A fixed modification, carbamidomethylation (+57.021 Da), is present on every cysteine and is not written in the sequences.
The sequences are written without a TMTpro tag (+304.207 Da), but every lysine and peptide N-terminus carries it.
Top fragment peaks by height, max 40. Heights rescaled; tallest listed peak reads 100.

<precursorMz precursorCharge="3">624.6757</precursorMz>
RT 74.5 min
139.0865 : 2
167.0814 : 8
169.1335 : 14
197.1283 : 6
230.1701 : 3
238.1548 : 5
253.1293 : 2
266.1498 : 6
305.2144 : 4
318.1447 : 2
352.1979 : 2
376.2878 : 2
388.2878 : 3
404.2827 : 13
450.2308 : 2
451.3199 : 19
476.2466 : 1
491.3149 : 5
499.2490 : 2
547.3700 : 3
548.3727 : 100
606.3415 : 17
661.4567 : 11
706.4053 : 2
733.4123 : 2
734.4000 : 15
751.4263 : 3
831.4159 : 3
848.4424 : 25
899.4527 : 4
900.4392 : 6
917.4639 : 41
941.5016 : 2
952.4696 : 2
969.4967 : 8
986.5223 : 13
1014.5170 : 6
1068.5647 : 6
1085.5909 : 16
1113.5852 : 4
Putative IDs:
#1 VSDQNS(+79.97)PVLPK	99%
Elemental formula: C67[13C]14H137N16[15N]4O27P | Explained intensity: 73% | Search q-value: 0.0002 | Source protein: Ubiquitin carboxyl-terminal hydrolase 24 (Usp24, B1AY13) | Location: 2039-2049 | Taxon: Mus musculus | Observed mass: 1871.005 Da
Assignments: int. PV-CO at 169.1335, int. PV at 197.1283, whole tag at 305.2144, a1 at 376.2878, b1 at 404.2827, y1 at 451.3199, b2 at 491.3149, y2 at 548.3727, b3 at 606.3415, y3 at 661.4567, a4 at 706.4053, b4 at 734.4000, b5-NH3 at 831.4159, b5 at 848.4424, b6-H3PO4 at 917.4639, b7-H3PO4 at 1014.5170, b8-H3PO4 at 1113.5852

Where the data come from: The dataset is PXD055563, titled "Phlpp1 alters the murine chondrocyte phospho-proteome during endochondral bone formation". The sample was sourced from Mus musculus. Proteins were subjected to digestion with trypsin. The mass spectrometer was Orbitrap Fusion Lumos.